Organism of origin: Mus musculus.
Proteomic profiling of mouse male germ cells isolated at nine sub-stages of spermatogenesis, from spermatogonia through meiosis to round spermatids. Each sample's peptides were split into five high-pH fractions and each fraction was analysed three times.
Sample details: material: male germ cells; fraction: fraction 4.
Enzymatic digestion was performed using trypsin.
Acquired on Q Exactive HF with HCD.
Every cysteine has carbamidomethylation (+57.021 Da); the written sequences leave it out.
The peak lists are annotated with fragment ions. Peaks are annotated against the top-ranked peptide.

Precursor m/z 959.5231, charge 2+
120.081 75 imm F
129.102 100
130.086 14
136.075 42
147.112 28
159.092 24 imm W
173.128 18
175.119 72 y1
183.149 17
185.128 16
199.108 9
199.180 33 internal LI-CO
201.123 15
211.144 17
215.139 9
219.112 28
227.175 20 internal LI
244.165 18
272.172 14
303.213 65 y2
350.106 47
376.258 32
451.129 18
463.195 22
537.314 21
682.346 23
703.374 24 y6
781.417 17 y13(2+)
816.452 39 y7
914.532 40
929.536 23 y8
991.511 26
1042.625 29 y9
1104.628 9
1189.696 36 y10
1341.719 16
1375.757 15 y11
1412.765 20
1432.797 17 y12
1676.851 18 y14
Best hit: LKDEGWFLILGEVDKR
P(correct): 0.98
Chemical formula: C89H140N22O25; Calculated monoisotopic mass: 1917.0360 Da; Error: -2.3 ppm; Explained intensity: 45%; Cleavages seen: 11 of 15; Protein: Activating signal cointegrator 1 complex subunit 3 (Ascc3, E9PZJ8); Location: 2111-2126; Organism: Mus musculus; Precursor neutral mass: 1917.032 Da